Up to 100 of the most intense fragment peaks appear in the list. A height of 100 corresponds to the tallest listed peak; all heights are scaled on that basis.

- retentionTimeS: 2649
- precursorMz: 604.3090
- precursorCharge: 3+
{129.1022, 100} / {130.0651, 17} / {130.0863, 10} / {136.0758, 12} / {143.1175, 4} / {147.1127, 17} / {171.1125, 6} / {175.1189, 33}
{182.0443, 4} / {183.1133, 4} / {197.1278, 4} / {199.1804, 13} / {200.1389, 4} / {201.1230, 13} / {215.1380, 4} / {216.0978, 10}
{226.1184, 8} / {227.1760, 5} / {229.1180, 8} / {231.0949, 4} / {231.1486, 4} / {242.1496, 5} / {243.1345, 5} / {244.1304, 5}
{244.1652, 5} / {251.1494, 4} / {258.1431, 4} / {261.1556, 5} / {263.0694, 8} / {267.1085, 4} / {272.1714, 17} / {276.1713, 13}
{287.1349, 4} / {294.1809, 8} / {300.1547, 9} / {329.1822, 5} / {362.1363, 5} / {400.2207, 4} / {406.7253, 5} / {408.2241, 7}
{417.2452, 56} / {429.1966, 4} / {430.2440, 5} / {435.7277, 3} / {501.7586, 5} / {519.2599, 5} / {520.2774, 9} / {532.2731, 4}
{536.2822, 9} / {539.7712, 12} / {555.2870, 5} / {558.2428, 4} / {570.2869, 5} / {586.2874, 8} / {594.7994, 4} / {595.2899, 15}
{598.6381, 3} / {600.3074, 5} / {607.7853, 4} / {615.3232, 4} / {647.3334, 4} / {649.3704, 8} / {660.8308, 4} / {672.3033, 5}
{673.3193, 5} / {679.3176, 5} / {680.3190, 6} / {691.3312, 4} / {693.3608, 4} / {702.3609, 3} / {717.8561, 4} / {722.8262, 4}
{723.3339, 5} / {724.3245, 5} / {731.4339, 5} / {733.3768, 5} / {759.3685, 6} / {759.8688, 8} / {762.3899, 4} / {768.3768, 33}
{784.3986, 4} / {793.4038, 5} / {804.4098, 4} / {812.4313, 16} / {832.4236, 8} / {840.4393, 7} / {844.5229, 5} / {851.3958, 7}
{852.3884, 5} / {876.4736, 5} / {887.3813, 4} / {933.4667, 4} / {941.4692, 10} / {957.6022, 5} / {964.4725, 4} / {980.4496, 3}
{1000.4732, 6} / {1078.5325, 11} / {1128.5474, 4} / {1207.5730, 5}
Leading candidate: FKTNLEHEYIQNFK
Certainty: 99%
Chemical formula: C84H123N21O24; Matched intensity: 42%; Bond coverage: 13 of 13; From protein: Microtubule-associated protein RP/EB family member 1 (100116194, A0A7M7HB47); Location: 63-76; Taxon: Nasonia vitripennis; Measured neutral mass: 1809.905 Da; Order not shown by the fragments: none
Matched peaks: {"147.11": "y(1)", "294.18": "y(2)", "408.22": "y(3)", "536.28": "y(4)", "649.37": "y(5)", "812.43": "y(6)", "406.73": "y(6)²⁺", "941.47": "y(7)", "1078.53": "y(8)", "539.77": "y(8)²⁺", "1207.57": "y(9)", "660.83": "y(10)²⁺", "717.86": "y(11)²⁺", "768.38": "y(12)²⁺", "832.42": "y(13)²⁺", "555.29": "y(13)³⁺", "276.17": "b(2)", "733.38": "b(6)", "435.73": "b(7)²⁺", "702.36": "b(11)²⁺", "759.37": "b(12)²⁺", "129.10": "y(1)-H2O", "130.09": "y(1)-NH3", "519.26": "y(4)-NH3", "595.29": "y(9)-H2O²⁺", "759.87": "y(12)-NH3²⁺", "598.64": "p-NH3³⁺", "329.18": "internal-TNL", "136.08": "Y immonium"}

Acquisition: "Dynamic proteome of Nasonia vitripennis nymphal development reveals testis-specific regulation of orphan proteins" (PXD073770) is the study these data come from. The origin of the sample is Nasonia vitripennis. Digestion: trypsin. These spectra were measured on Q Exactive HF.